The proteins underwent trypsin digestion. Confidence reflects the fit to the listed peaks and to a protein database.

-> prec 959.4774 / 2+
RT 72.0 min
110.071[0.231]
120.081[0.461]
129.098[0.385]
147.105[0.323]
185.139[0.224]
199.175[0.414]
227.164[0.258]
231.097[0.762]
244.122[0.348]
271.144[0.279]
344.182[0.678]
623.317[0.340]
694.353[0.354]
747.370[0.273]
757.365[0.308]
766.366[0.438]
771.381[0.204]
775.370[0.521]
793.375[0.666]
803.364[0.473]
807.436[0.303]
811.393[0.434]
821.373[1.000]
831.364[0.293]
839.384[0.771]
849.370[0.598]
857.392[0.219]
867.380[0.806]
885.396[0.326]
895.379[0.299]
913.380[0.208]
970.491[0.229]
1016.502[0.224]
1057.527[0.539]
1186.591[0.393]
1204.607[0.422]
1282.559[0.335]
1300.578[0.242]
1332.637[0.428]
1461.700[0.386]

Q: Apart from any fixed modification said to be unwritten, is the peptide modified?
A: No, nothing to report.

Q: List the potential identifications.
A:
#1 TELIEQFSYLAGNAFSK (0.90)

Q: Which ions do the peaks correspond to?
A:
ion	m/z
b2	231.097
b3	344.182
y10	1057.527
immonium F	120.081
y12	1332.637
y11	1204.607
y11-H2O	1186.591
y13	1461.700
y7	694.353
y6	623.317
y8	807.436
y9	970.491

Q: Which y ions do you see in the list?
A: y6, y7, y8, y9, y10, y11, y12 and y13.

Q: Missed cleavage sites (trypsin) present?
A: Zero.

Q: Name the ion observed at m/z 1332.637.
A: Peak at m/z 1332.637, assigned y12: the last 12 residues (QFSYLAGNAFSK), charge 1+.

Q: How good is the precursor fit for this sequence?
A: Calculation gives m/z 959.4833, hence an error of -6.1 ppm.